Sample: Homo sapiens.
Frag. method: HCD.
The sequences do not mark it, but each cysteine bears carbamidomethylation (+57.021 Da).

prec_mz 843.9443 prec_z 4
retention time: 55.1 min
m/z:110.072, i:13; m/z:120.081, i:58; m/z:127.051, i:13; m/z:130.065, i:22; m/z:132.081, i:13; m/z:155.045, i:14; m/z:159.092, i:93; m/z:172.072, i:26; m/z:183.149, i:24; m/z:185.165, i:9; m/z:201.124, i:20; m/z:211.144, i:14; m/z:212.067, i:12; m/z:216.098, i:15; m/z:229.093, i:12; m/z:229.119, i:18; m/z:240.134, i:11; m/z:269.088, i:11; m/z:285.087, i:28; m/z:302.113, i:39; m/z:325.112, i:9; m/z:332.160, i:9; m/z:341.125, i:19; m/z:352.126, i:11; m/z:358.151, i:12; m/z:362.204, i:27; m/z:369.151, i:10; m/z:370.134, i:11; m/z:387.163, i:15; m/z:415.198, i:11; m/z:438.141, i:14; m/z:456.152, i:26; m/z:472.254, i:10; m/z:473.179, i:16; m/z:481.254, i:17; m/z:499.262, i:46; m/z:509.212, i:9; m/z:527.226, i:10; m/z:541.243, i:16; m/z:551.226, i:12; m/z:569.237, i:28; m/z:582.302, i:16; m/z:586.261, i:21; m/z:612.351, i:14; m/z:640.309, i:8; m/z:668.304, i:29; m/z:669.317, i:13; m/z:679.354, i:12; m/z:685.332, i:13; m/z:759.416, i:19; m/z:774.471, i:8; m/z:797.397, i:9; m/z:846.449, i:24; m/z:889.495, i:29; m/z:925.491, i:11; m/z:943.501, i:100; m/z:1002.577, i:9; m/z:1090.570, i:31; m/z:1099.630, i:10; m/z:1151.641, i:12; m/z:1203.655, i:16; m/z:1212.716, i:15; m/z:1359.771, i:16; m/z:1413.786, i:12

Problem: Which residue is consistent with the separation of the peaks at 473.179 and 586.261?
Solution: Gap of 113.082 observed, consistent with residue mass 113.084 for leucine or isoleucine (L/I).

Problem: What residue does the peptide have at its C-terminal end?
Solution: Lysine [K].

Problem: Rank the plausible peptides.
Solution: GNWDLVGNNTPIFFIRDPILFPSFIHSQK
Chance of being right: 99%

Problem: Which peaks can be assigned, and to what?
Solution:
y3	362.204
y4	499.262
y5	612.351
y6	759.416
y7	846.449
y8	943.501
y8^2+	472.254
y9	1090.570
y10	1203.655
y12	1413.786
y19^2+	1151.641
b2	172.072
b3	358.151
b4	473.179
b5	586.261
b6	685.332
y4-H2O	481.254
y8-H2O	925.491
b2-NH3	155.045
b3-NH3	341.125
b4-NH3	456.152
b5-NH3	569.237
b6-NH3	668.304
int PI-CO	183.149
int DL-CO	201.124
int PI	211.144
int NT	216.098
int NN	229.093
int DL	229.119
int WD	302.113
int FPS	332.160
int GNNT	387.163
int WDL	415.198
int PSFIH	582.302
int PIFFIR	774.471
immonium H	110.072
immonium F	120.081
immonium W	159.092